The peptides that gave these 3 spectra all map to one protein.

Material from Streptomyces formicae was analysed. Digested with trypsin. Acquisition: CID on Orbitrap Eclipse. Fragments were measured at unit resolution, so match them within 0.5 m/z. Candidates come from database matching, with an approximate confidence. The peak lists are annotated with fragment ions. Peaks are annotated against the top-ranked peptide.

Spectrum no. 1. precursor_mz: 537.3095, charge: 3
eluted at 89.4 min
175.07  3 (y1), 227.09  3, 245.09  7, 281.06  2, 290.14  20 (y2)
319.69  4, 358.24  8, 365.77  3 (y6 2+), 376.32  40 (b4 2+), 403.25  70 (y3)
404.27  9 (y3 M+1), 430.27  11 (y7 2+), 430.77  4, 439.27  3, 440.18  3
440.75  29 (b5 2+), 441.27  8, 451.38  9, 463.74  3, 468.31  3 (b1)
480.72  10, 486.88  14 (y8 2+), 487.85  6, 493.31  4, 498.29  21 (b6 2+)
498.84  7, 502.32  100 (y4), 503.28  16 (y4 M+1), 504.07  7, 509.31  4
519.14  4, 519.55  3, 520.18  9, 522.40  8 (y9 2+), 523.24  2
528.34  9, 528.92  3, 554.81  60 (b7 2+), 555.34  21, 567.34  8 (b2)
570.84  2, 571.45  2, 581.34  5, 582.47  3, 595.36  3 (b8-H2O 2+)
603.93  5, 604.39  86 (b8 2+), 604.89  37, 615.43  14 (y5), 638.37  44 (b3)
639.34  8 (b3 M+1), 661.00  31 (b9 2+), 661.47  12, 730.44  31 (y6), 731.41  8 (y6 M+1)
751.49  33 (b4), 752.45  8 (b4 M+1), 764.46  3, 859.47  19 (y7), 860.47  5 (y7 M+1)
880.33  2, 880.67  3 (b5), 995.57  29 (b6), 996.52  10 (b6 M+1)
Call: [TMTpro]-YVAIEDIVIDR
Assignment confidence: 0.99

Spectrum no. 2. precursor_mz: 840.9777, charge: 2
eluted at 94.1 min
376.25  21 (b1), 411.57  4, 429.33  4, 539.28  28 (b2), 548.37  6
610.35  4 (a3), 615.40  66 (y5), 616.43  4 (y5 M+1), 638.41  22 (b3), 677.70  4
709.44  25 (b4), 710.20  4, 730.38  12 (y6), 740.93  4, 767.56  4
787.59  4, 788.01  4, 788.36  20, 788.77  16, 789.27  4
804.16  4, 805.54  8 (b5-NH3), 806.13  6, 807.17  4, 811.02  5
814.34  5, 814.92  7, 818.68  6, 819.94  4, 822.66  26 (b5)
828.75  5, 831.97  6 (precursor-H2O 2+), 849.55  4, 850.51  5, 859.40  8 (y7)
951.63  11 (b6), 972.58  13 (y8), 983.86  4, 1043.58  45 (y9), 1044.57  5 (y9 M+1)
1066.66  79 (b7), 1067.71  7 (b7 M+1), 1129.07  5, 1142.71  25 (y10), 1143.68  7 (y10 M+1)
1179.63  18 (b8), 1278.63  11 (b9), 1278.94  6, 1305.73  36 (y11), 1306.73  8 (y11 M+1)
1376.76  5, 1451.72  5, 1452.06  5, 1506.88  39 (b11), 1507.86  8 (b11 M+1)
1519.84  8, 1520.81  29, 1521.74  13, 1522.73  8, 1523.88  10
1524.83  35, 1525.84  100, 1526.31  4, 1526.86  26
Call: [TMTpro]-AYVAIEDIVIDR
Assignment confidence: 0.99

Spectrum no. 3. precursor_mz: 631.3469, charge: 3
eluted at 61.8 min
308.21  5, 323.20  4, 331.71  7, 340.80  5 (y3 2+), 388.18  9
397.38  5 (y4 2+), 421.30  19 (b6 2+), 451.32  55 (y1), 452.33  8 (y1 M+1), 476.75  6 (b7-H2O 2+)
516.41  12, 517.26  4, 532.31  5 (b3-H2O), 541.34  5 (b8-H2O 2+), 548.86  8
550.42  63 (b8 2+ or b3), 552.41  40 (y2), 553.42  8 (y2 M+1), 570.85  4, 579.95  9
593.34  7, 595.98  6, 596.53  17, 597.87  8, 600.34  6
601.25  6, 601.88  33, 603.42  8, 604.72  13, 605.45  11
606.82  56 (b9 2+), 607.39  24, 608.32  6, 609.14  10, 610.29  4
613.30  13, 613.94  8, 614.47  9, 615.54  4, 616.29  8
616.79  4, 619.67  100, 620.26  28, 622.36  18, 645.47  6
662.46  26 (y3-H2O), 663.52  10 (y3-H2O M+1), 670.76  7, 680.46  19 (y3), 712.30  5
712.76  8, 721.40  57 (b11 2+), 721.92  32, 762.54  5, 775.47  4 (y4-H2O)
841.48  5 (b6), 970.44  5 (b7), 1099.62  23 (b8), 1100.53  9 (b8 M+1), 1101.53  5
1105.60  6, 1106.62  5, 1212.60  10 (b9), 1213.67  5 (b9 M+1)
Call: [TMTpro]-STGFGSEELQTK[TMTpro]
Assignment confidence: 0.99

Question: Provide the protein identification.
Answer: Uncharacterized protein (KY5_6404c, A0A291QIL1).

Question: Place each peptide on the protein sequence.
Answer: STGFGSEELQTK (47-58), AYVAIEDIVIDR (76-87), YVAIEDIVIDR (77-87).

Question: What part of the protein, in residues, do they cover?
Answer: They cover 17% of the protein, 24 of its 142 residues.